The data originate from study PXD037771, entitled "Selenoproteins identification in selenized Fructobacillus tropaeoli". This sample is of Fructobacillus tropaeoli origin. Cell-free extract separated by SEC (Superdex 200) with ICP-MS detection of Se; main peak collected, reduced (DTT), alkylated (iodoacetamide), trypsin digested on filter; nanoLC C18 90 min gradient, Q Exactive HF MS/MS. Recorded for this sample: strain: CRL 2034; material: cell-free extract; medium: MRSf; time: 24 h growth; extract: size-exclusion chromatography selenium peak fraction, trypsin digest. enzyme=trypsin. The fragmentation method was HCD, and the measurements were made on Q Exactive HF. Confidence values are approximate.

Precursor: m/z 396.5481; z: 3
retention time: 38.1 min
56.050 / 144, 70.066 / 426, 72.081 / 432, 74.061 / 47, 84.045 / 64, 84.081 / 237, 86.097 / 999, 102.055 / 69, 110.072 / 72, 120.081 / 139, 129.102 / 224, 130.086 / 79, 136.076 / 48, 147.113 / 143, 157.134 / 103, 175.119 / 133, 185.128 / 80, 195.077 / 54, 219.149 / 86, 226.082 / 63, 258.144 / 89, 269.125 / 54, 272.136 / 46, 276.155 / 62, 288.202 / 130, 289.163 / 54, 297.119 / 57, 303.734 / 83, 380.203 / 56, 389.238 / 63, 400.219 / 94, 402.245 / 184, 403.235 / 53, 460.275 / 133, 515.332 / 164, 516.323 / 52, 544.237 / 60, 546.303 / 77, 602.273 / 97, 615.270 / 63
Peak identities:
* 175.119 = y1+ +R
* 289.163 = y2+ +N
* 402.245 = y3+ +I
* 515.332 = y4+ +I
* 602.273 = b6+
* 272.136 = y2-NH3+
* 380.203 = b4-H2O+
* 157.134 = int(AI-CO)
* 185.128 = int(AI)
* 70.066 = Imm-P
* 86.097 = Imm-L/I
Possible identities:
1) RPGSM(ox)GAIINR, probability 0.90
2) EREEALALEK, probability 0.05
More than one sequence is compatible with the scan.
From protein: Large ribosomal subunit protein uL3 (rplC, A0A3F3H460); Protein positions: 141-151; Organism: Fructobacillus tropaeoli